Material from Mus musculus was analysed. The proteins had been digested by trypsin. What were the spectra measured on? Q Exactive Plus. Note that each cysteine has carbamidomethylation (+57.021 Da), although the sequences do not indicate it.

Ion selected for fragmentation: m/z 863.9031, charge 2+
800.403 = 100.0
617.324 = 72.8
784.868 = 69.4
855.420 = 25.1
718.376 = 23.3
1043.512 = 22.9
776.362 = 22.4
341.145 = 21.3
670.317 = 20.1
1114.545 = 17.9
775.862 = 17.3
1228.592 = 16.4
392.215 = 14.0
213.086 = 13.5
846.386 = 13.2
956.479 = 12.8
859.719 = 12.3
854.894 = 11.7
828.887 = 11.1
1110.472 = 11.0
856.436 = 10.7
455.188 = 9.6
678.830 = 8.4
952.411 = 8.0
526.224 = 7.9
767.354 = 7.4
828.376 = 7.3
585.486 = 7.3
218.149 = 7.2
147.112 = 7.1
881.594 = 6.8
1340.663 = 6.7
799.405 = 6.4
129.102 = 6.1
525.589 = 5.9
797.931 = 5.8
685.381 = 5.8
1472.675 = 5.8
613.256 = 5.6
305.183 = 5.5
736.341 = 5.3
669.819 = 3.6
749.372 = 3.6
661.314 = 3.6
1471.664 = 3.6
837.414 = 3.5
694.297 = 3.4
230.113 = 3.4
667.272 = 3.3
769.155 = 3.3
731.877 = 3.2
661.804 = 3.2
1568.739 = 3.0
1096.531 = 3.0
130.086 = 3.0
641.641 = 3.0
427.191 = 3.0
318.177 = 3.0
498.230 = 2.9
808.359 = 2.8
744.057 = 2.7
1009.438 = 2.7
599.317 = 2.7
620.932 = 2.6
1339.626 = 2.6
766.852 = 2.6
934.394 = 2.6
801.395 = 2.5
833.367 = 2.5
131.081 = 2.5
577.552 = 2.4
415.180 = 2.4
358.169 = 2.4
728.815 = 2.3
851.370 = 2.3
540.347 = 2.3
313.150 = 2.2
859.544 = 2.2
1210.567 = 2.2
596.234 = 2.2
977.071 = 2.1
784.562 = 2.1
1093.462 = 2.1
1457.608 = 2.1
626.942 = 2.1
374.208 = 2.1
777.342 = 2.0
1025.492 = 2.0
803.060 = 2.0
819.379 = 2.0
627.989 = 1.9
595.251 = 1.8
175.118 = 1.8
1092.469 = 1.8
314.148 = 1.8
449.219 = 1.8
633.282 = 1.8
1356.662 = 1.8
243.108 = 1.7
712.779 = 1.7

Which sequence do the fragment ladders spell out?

The precursor has m/z 863.9031 and charge 2+, which gives a neutral mass of 1725.792 Da.

The y ions, taken from the C-terminus, build up from water plus a proton (19.018):
y1 147.112: +128.094 = K
y2 218.149: +71.037 = A
y3 305.183: +87.034 = S
y4 392.215: +87.032 = S
y6 617.324: +225.109 = a gap that fits P + Q (order open)
y7 718.376: +101.052 = T
y8 855.420: +137.044 = H
y9 956.479: +101.059 = T
y10 1043.512: +87.033 = S
y11 1114.545: +71.033 = A
y12 1228.592: +114.047 = N
y13 1356.662: +128.070 = Q
y15 1568.739: +212.077 = a gap that fits D + P (order open)
From the end of the y ladder to the whole peptide (MH+): 158.06 = a gap that fits A + S, or G + T (order open)

b series (read from the N-terminus; start 1.007, a proton):
b(n) 613.256: +612.249 = residues not identified by this step
b(n) 1009.438: +396.182 = residues not identified by this step
b(n) 1110.472: +101.034 = T

So far the sequence reads <158.06><212.077>QNASTHT<225.109>SSAK, with masses in place of the unread parts.

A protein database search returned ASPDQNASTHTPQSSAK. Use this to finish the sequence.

- AS: calculated 158.069, observed 158.06
- PD: calculated 212.080, observed 212.077
- PQ: calculated 225.111, observed 225.109
Total: 1725.792 Da calculated, 1725.792 Da from the precursor.

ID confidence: firm, 99%
Matched peaks: 617.324 y6, 784.868 y15++, 855.420 y8, 718.376 y7, 1043.512 y10, 776.362 y15-NH3++, 341.145 internal-PDQ, 670.317 y13-NH3++, 1114.545 y11, 775.862 y15-H2O++, 1228.592 y12, 392.215 y4, 213.086 internal-PD, 956.479 y9, 854.894 p-H2O++, 1110.472 b11, 455.188 internal-PDQN, 678.830 y13++, 526.224 internal-PDQNA, 828.376 y16++, 218.149 y2, 147.112 y1, 129.102 y1-H2O, 1472.675 y14 isotope, 613.256 b6, 305.183 y3, 736.341 y14++, 669.819 y13-H2O++, 1471.664 y14, 837.414 y8-H2O, 667.272 b7-NH3, 1568.739 y15, 1096.531 y11-H2O, 130.086 y1-NH3, 427.191 internal-STHT, 1009.438 b10, 599.317 y6-H2O, 1339.626 y13-NH3, 131.081 a2, 313.150 internal-PQS, 1210.567 y12-H2O, 596.234 b6-NH3, 1093.462 b11-NH3, 374.208 y4-H2O, 1025.492 y10-H2O, 819.379 y16-H2O++, 595.251 b6-H2O, 1092.469 b11-H2O, 314.148 internal-QNA, 1356.662 y13, 243.108 internal-QN